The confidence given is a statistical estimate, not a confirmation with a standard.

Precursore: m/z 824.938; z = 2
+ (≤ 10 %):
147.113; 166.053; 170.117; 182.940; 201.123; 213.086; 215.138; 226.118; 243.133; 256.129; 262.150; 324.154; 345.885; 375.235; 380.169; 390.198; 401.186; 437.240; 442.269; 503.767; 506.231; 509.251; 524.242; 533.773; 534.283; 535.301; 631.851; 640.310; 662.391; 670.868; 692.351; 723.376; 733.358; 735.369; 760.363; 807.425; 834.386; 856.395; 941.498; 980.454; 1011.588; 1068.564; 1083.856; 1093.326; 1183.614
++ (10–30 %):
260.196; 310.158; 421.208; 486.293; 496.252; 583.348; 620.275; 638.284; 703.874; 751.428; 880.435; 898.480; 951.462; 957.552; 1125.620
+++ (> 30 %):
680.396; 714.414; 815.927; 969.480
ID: ELSGHNIFAPPPEIK - almost certain, 99%
Calculated monoisotopic mass: 1647.8621 Da | Share of listed intensity explained: 63% | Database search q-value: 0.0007
Labelled peaks: {"147.113": "y(1)", "201.123": "internal LS", "215.138": "a(2)", "243.133": "b(2)", "260.196": "y(2)", "324.154": "internal PPE", "421.208": "internal PPPE", "437.240": "internal PPEI", "486.293": "y(4)", "496.252": "a(5)", "506.231": "b(5)-H2O", "524.242": "b(5)", "533.773": "b(10)++", "583.348": "y(5)", "620.275": "b(6)-H2O", "631.851": "y(11)++", "638.284": "b(6)", "662.391": "y(6)-H2O", "680.396": "y(6)", "703.874": "y(13)++", "733.358": "b(7)-H2O", "751.428": "y(7)", "815.927": "parent-H2O++", "880.435": "b(8)-H2O", "951.462": "b(9)-H2O", "969.480": "b(9)", "1011.588": "y(9)", "1125.620": "y(10)"}

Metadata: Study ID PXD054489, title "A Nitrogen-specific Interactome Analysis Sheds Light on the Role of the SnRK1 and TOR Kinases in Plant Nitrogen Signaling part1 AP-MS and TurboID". Derived from Arabidopsis thaliana. The study maps nitrogen-dependent interactomes of the SnRK1 and TOR kinase complexes in Arabidopsis PSB-D cell suspension cultures. Bait fusions were analysed by GSrhino affinity purification or TurboID proximity labeling, in triplicate, under 48 h nitrogen starvation or after 1 mM KNO3 repletion (15 min or 1 h), with wild-type or GFP-TurboID negative controls. Sample details: strain: PSB-D cell culture; material: cell suspension culture cells. For digestion, trypsin was used. Instrument of acquisition: Q Exactive.